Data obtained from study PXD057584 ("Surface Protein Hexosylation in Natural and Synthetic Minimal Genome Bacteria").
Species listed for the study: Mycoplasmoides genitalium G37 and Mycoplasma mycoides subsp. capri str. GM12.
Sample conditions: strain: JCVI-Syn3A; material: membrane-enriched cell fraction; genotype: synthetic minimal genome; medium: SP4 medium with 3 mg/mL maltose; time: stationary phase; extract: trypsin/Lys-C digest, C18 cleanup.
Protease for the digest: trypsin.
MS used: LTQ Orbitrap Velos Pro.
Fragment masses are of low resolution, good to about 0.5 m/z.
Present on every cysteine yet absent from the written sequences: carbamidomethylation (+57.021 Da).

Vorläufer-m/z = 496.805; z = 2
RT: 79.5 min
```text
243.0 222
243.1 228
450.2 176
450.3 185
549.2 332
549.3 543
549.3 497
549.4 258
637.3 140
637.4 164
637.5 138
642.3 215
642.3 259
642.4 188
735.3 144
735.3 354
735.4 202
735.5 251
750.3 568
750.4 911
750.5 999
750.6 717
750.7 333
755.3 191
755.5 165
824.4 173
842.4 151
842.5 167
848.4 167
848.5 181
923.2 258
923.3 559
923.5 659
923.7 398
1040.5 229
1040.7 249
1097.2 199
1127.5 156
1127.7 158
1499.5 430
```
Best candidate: IELYILTK
P(correct): 30%
Peak identities:
637.4	y(5)
750.5	y(6)
243.1	b(2)